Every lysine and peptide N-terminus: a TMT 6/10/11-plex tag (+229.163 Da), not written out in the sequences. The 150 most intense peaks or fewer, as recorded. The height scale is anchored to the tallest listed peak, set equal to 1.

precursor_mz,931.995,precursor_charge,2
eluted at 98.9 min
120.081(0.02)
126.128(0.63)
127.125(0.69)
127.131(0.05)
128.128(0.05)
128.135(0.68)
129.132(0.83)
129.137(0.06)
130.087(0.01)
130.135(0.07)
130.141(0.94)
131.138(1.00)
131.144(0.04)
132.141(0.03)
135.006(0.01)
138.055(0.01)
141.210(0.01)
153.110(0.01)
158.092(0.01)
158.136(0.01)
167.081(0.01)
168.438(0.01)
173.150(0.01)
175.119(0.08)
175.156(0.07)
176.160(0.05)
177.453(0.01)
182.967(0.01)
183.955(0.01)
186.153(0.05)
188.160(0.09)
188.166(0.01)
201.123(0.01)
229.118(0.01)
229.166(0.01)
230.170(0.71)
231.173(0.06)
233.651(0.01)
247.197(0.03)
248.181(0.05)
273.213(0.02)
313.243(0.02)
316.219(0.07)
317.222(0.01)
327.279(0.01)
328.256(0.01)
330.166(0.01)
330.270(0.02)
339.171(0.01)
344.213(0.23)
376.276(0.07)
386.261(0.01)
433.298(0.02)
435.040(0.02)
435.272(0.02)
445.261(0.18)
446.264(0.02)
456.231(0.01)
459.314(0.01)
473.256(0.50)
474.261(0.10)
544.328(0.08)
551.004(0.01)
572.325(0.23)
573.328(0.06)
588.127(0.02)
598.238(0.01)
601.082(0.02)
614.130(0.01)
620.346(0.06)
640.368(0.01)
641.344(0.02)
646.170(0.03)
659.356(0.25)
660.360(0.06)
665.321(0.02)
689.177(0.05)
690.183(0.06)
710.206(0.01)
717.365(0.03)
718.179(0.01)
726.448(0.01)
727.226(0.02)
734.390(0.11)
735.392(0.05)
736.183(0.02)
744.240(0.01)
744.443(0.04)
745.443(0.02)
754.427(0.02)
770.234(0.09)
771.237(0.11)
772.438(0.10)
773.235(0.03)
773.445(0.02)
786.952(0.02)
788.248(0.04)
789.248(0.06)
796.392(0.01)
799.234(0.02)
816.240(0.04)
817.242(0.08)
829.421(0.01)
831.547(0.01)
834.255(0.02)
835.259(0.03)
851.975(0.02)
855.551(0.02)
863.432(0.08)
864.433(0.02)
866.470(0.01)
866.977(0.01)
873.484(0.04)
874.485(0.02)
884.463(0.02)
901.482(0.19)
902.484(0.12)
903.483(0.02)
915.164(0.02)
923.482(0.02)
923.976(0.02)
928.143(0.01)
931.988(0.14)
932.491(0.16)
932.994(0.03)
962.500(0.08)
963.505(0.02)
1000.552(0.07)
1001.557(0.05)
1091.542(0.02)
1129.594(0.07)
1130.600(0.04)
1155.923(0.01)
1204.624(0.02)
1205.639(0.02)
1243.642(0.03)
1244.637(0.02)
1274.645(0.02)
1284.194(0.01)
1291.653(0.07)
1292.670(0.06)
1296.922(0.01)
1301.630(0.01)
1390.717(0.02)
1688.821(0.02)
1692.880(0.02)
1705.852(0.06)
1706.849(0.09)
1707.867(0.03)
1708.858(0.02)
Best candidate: NEVSLEVENKED (confidence 99%)
Modified residues: only the fixed ones; Chemical formula: C73[13C]8H133N17[15N]2O30; Theoretical neutral mass: 1861.9675 Da; Intensity explained: 81%; Backbone bonds with an ion: 9 of 11; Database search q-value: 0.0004
Assignments:
126.13: reporter ion
127.13: reporter ion
127.13: reporter ion
128.13: reporter ion
128.14: reporter ion
129.13: reporter ion
129.14: reporter ion
130.14: reporter ion
130.14: reporter ion
131.14: reporter ion
131.14: reporter ion
132.14: reporter ion M+1
201.12: int(SL)
229.12: int(EV)
230.17: cleaved tag
231.17: cleaved tag M+1
316.22: a1
317.22: a1 M+1
330.17: int(SLE)
344.21: b1
445.26: a2
446.26: a2 M+1
456.23: b2-NH3
473.26: b2
474.26: b2 M+1
544.33: a3
572.33: b3
573.33: b3 M+1
620.35: y3
641.34: b4-H2O
659.36: b4
660.36: b4 M+1
717.37: y4-NH3
734.39: y4
735.39: y4 M+1
744.44: a5
745.44: a5 M+1
754.43: b5-H2O
772.44: b5
773.45: b5 M+1
863.43: y5
864.43: y5 M+1
873.48: a6
874.49: a6 M+1
884.46: b6-NH3
901.48: b6
902.48: b6 M+1
903.48: b6 M+2
923.48: parent-NH3^2+
923.98: parent-NH3^2+ M+1
931.99: parent^2+
932.49: parent^2+ M+1
932.99: parent^2+ M+2
962.50: y6
963.51: y6 M+1
1000.55: b7
1001.56: b7 M+1
1091.54: y7
1129.59: b8
1130.60: b8 M+1
1204.62: y8
1243.64: b9
1244.64: b9 M+1
1291.65: y9
1390.72: y10

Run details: The sample analysed here came from Arabidopsis thaliana. Sample conditions: material: leaf thylakoid membrane; extract: phosphopeptides (Fe3+-NTA IMAC enrichment); fraction: 03. Digested with trypsin. MS/MS acquired on Q Exactive.